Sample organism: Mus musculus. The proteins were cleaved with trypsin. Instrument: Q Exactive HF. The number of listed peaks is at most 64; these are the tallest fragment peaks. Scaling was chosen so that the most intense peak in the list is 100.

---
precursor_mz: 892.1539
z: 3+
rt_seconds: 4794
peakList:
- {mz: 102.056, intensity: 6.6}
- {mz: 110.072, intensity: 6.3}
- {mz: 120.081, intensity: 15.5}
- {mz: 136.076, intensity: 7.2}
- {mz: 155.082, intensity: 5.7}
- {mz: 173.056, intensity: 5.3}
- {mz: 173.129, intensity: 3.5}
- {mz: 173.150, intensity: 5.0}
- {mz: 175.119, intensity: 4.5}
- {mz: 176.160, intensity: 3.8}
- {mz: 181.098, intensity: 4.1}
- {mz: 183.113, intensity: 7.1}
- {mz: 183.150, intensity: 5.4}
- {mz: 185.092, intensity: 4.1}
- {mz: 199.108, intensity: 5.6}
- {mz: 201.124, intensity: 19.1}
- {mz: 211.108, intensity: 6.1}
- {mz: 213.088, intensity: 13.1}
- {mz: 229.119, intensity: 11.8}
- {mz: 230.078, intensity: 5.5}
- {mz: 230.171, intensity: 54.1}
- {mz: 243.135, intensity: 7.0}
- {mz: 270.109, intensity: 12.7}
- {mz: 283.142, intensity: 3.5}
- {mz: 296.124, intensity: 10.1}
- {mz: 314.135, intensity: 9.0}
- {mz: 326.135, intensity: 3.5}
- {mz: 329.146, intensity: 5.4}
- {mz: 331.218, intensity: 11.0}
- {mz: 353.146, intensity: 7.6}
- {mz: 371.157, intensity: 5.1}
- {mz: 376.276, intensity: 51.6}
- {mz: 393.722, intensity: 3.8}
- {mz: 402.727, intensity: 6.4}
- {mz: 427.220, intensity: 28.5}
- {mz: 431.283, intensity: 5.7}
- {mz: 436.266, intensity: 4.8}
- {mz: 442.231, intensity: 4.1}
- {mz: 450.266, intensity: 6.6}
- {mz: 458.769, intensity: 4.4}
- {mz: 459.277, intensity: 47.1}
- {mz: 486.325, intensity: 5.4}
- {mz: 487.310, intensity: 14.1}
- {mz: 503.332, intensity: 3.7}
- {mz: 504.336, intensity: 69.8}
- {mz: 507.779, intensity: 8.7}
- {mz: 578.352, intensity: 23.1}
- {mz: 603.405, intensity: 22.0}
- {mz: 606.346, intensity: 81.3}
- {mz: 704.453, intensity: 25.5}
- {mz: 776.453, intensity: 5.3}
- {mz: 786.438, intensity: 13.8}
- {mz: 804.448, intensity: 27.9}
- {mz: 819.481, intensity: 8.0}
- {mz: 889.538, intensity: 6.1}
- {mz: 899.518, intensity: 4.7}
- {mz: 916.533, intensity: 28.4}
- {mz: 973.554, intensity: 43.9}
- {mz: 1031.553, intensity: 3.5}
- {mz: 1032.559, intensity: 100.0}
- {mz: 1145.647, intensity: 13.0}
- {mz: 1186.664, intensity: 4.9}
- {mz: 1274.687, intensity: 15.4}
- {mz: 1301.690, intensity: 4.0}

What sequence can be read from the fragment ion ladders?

At charge 3+, a precursor m/z of 892.1539 gives a neutral mass of 2673.440 Da.

Beginning at water plus a proton (19.018), read the y ions from the C-terminus:
y1 376.276: +357.258 = K(+229.16)
y2 504.336: +128.060 = Q
y3 603.405: +99.069 = V
y4 704.453: +101.048 = T
y5 819.481: +115.028 = D
y6 916.533: +97.052 = P
y7 973.554: +57.021 = G
y(n) 1186.664: +213.110 = a gap that fits G + R, or N + V (order open)
y(n) 1301.690: +115.026 = D
From the last y ion to the intact peptide (MH+): 1372.76 = a gap (residues unknown)

Reading from the N-terminal end, the b series starts at a proton (1.007):
b1 331.218: +330.211 = T with the terminal +229.16
b2 459.277: +128.059 = Q
b3 606.346: +147.069 = F
b5 804.448: +198.102 = a gap that fits P + T (order open)
b7 1032.559: +228.111 = a gap that fits D + L/I, or E + V, or M + P (order open)
b8 1145.647: +113.088 = L/I
b9 1274.687: +129.040 = E

b 1274.687 plus y 1301.690 differs from the neutral mass plus two protons by 99.08 = V

That gives [+229.1629]-TQF<gap 198.102><gap 228.111>LEVD<gap 213.110>GPDTVQK[+229.1629]; these steps do not settle the rest. L stands for leucine or isoleucine, which have the same mass.

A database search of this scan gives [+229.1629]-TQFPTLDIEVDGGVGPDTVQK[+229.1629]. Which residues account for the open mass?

Gap 198.102 -> PT (198.100)
Gap 228.111 -> LD (228.111)
Gap 213.110 -> GGV (213.111)
Peptide mass: 2673.427 Da (calculated).

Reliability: firm, 99%
Peak assignments: immonium E 102.056, immonium F 120.081, internal GP 155.082, internal DG 173.056, internal TV-CO 173.129, internal PT-H2O 181.098, internal TV-H2O 183.113, internal PD-CO 185.092, internal PT 199.108, internal TV 201.124, internal PD 213.088, internal LD 229.119, internal DGG 230.078, whole tag 230.171, internal IE 243.135, internal GPD 270.109, internal PDT-H2O 296.124, internal PDT 314.135, internal VDGG 329.146, b1 331.218, internal GPDT 371.157, y1 376.276, internal PTLD 427.220, a2 431.283, y6^2 458.769, b2 459.277, y2-H2O 486.325, y2-NH3 487.310, y2 504.336, a3 578.352, y3 603.405, b3 606.346, y4 704.453, a5 776.453, b5-H2O 786.438, b5 804.448, y5 819.481, b6-H2O 899.518, y6 916.533, y7 973.554, b7 1032.559, b8 1145.647, y10 1186.664, b9 1274.687, y11 1301.690